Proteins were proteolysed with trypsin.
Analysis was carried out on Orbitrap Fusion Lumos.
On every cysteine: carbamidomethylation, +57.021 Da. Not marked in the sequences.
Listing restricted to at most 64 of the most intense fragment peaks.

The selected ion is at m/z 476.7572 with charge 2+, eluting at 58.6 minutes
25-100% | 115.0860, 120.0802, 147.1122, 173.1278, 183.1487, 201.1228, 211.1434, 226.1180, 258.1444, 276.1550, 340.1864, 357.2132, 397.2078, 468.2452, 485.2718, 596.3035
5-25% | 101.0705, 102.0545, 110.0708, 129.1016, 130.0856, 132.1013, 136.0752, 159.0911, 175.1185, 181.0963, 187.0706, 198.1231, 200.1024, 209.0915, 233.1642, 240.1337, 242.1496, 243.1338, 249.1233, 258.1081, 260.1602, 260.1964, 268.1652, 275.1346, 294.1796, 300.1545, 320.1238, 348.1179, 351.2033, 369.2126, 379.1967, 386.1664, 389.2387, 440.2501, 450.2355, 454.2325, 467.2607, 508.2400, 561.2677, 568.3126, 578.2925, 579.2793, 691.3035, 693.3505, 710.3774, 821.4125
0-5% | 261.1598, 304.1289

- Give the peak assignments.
  y1 +I at 132.1013 | y2 +Q at 260.1602 | y3 +P at 357.2132 | y4 +Q at 485.2718 | b2 +PL at 211.1434 | b3 +G at 268.1652 | b4 +E at 397.2078 | b5 +A at 468.2452 | b6 +Q at 596.3035 | b7 +P at 693.3505 | b8 +Q at 821.4125 | y2-H2O at 242.1496 | y2-NH3 at 243.1338 | y3-NH3 at 340.1864 | y4-H2O at 467.2607 | b4-H2O at 379.1967 | b5-H2O at 450.2355 | b6-H2O at 578.2925 | b6-NH3 at 579.2793 | a2 at 183.1487 | a4 at 369.2126 | a5 at 440.2501 | a6 at 568.3126 | int GE at 187.0706 | int QP-CO at 198.1231 | int AQ at 200.1024 | int QP at 226.1180 | int GEA at 258.1081 | int LGE at 300.1545 | int GEAQ at 386.1664 | imm Q at 101.0705 | imm E at 102.0545

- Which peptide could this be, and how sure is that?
  PLGEAQPQI (99%)